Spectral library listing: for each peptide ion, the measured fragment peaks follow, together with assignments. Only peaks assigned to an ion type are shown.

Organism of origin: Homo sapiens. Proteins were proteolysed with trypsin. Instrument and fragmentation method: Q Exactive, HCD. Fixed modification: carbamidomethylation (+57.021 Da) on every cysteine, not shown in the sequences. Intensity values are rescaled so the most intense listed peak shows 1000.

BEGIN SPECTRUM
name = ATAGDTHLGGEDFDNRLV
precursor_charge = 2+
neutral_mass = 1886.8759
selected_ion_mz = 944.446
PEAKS
1) 155.082(38) = b2-H2O
2) 173.092(35) = b2
3) 223.155(25) = internal HL-CO
4) 226.118(43) = b3-H2O
5) 239.114(79) = internal TH
6) 251.150(42) = internal HL
7) 345.139(34) = internal TAGD
8) 352.198(49) = internal THL
9) 387.272(27) = y3
10) 416.176(31) = b5
11) 499.215(44) = b6-H2O
12) 501.314(564) = y4
13) 517.225(41) = b6
14) 616.343(42) = y5
15) 626.288(145) = a7
16) 636.273(136) = b7-H2O
17) 654.285(297) = b7
18) 686.336(192) = y12 2+
19) 736.859(177) = y13 2+
20) 739.373(133) = a8
21) 749.356(117) = b8-H2O
22) 763.410(249) = y6
23) 767.368(289) = b8
24) 794.374(32) = y14 2+
25) 820.356(31) = b16-H2O 2+
26) 822.884(92) = y15 2+
27) 824.389(80) = b9
28) 829.364(100) = b16 2+
29) 858.401(133) = y16 2+
30) 878.433(123) = y7
31) 881.407(33) = b10
32) 885.907(74) = b17 2+
33) 908.924(40) = y17 2+
34) 935.439(264) = prec-H2O 2+
35) 1007.480(51) = y8
36) 1010.455(54) = b11
37) 1064.500(170) = y9
38) 1104.504(28) = y10-NH3
39) 1121.522(1000) = y10
40) 1125.482(108) = b12
41) 1234.607(467) = y11
42) 1369.572(35) = b14-H2O
43) 1371.667(173) = y12
44) 1387.578(143) = b14
45) 1472.714(57) = y13
46) 1644.772(35) = y15
END SPECTRUM
Match confidence: very high, 99%